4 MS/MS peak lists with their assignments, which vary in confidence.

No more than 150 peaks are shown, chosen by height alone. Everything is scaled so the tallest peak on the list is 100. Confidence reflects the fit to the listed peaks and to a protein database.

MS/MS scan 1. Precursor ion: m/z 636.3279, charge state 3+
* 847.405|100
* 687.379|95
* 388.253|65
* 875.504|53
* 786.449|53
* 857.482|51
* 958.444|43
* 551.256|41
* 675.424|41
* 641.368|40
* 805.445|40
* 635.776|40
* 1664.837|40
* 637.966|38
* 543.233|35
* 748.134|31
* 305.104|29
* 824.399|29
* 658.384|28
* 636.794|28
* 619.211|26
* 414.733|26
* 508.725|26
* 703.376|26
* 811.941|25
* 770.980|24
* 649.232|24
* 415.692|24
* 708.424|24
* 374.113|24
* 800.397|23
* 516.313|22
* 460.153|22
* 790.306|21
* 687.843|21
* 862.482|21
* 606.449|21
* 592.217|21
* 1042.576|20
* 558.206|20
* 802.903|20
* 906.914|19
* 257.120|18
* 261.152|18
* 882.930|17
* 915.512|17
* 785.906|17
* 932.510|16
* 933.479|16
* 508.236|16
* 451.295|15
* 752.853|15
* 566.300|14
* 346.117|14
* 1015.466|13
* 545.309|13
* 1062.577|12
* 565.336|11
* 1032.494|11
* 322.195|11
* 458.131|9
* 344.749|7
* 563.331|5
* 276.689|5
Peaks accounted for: no assignments
Peptide: unassigned

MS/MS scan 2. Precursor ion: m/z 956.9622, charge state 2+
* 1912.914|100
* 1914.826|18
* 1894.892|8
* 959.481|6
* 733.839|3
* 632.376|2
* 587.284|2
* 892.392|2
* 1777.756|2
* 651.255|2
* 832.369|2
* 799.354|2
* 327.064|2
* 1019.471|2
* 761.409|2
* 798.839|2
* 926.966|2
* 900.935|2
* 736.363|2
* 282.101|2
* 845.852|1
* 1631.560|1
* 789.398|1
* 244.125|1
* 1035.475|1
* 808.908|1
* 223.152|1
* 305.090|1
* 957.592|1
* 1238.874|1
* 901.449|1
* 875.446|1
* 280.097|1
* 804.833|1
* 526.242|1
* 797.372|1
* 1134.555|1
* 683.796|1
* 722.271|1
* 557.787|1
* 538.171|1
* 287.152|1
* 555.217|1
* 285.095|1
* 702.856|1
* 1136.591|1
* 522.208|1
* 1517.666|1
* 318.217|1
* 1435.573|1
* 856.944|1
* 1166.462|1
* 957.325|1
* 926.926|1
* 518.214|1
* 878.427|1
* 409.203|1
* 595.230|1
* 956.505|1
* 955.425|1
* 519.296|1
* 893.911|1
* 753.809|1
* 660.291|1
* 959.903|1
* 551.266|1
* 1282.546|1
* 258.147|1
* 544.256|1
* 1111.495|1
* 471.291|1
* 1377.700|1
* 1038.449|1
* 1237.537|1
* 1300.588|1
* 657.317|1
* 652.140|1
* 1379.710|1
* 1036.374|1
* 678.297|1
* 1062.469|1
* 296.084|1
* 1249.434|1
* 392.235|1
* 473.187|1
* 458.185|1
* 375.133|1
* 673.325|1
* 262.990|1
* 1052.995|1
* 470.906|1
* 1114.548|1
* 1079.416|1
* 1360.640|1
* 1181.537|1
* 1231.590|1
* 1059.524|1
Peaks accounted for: 518.214 = b4-18, 519.296 = y5, 632.376 = y6, 651.255 = b5, 761.409 = y7, 798.839 = b13^2+, 808.908 = y14-18^2+, 875.446 = y8, 878.427 = b7, 1035.475 = y9, 1038.449 = b8, 1134.555 = y10, 1360.640 = y12-17, 1377.700 = y12
Peptide: DYEKDKVC[+57.0215]NELAMLGK
Assignment confidence: 90%
Monoisotopic mass: 1911.9070 Da; Precursor error: +1.5 ppm; Share of listed intensity explained: 8%; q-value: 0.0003; Order not shown by the fragments: D1-K4, A12-M13, L14-K16

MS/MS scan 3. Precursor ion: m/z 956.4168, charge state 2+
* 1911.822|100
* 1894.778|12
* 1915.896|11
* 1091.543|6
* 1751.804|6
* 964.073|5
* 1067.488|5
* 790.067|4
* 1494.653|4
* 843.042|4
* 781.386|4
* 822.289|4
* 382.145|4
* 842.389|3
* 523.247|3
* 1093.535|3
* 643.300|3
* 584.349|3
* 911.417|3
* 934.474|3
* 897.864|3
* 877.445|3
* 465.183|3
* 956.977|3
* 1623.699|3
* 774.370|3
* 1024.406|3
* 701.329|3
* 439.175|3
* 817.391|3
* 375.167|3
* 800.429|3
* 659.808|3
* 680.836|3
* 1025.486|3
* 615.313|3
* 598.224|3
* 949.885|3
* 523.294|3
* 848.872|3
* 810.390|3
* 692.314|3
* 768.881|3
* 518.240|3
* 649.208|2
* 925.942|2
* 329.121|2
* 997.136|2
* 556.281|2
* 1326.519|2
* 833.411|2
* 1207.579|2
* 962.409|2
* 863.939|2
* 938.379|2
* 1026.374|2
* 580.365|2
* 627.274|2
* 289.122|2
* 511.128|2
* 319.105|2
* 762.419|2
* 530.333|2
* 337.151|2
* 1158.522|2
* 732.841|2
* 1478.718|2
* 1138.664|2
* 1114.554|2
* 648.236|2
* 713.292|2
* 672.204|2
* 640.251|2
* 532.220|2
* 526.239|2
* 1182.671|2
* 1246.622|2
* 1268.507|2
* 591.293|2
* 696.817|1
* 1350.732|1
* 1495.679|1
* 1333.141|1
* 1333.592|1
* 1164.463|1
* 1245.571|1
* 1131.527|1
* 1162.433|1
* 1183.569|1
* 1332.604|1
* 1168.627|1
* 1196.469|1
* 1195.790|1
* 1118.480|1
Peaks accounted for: 532.220 = b4, 1091.543 = y8, 1494.653 = y11, 1623.699 = y12, 1751.804 = y13, 1911.822 = precursor
Peptide: C[+57.0215]KENC[+57.0215]EGFELHFWR
Assignment confidence: 90%
Monoisotopic mass: 1910.8192 Da; Precursor error: -0.1 ppm; Share of listed intensity explained: 35%; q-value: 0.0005; Order not shown by the fragments: C5-E6, G7-R14

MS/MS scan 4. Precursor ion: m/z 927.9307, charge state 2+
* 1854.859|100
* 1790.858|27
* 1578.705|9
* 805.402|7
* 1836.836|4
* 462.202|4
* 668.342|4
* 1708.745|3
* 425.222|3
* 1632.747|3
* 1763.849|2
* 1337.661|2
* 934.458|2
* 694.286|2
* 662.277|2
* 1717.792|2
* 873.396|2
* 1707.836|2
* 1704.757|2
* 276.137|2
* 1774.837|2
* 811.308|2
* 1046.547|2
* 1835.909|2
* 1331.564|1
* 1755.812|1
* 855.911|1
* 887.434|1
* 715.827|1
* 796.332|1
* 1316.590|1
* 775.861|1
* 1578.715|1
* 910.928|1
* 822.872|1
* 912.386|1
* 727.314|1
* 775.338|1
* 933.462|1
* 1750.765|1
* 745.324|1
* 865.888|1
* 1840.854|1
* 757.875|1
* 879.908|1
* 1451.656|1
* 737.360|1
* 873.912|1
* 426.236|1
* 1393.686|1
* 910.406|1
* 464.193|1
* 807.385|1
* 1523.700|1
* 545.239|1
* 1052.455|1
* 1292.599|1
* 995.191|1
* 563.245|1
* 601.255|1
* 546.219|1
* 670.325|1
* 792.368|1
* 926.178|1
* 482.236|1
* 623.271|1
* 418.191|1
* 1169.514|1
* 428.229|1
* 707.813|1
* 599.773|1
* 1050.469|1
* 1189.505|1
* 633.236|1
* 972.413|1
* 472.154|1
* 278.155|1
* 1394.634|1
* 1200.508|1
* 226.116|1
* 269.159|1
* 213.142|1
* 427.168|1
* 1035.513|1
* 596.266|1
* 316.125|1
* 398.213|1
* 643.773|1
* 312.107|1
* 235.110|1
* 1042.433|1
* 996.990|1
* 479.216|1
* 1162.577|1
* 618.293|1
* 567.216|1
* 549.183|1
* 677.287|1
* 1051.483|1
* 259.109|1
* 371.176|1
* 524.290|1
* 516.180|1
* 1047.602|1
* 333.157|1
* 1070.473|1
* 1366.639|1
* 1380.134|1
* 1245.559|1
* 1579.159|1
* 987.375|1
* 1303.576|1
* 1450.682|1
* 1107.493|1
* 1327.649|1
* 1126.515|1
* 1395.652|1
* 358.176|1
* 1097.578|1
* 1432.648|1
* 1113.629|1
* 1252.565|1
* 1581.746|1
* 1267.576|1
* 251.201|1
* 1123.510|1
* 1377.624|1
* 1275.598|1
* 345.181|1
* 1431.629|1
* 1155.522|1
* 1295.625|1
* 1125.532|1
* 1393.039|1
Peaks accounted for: 259.109 = b2-17, 269.159 = b3-64, 276.137 = b2, 278.155 = y2, 333.157 = b3, 425.222 = y3, 462.202 = b4, 524.290 = y4, 545.239 = b5-18, 546.219 = b5-17, 563.245 = b5, 668.342 = y6, 694.286 = b6, 715.827 = b13^2+, 805.402 = y7, 933.462 = y8, 1046.547 = y9, 1050.469 = b9, 1169.514 = b10-18, 1267.576 = b12-64, 1275.598 = y11-17, 1292.599 = y11, 1303.576 = a12, 1331.564 = b12, 1366.639 = b13-64, 1707.836 = y15, 1708.745 = b15, 1854.859 = precursor
Peptide: M[+15.9949]KGETMDLQHGSVFMK
Assignment confidence: 90%
Monoisotopic mass: 1853.8474 Da; Precursor error: -0.3 ppm; Share of listed intensity explained: 53%; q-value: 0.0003; Order not shown by the fragments: G11-S12

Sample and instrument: The sample comes from Mus musculus. Enzyme: trypsin. Measurements were performed with timsTOF Pro as the instrument. The peak lists were processed by MaxQuant, which moves fragments of known charge to their 1+ m/z.